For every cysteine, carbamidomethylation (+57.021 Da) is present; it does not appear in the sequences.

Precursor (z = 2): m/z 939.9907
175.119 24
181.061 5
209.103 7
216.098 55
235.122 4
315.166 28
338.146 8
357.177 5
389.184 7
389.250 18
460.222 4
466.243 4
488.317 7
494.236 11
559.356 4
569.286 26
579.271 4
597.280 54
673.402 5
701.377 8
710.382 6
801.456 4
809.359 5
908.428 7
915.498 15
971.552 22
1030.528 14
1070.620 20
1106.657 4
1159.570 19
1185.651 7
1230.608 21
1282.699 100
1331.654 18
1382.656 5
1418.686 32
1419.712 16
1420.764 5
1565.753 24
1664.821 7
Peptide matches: {"MKEAHPDVPIVTASLDR": "90%"}
Calculated monoisotopic mass: 1877.9669 Da; Precursor mass error: -0.0 ppm; Intensity explained: 51%; Bond coverage: 7 of 16; From protein: Uracil phosphoribosyltransferase (upp, Q5LPC2); Measured neutral mass: 1877.967 Da; Order not shown by the fragments: M1-E3, P9-D16
Peak labels:
- 175.119: y1
- 209.103: AH internal
- 338.146: EAH internal
- 389.184: b3
- 460.222: b4
- 466.243: KEAH internal
- 494.236: b9-18(2+)
- 569.286: a5
- 579.271: b5-18
- 597.280: b5
- 701.377: y13-18(2+)
- 710.382: y13(2+)
- 809.359: b7
- 908.428: b8
- 971.552: y9
- 1070.620: y10
- 1185.651: y11
- 1282.699: y12
Likely also present: SQVFSTAEDNQNAVTIR [z=2] - b2 216.098, b3 315.166, y3 389.250, y4 488.317, y5 559.356, y6 673.402, y7 801.456, y8 915.498, y9 1030.528, y10 1159.570, y11 1230.608, y12 1331.654, y13 1418.686, y14 1565.753, y15 1664.821

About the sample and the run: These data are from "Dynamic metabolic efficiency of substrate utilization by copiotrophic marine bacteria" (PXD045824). The study covers Alteromonas macleodii and Ruegeria pomeroyi DSS-3. Recorded for this sample: strain: DSS-3; material: cells; medium: glucose + acetate. Proteins were digested with trypsin. Data were collected on Orbitrap Fusion.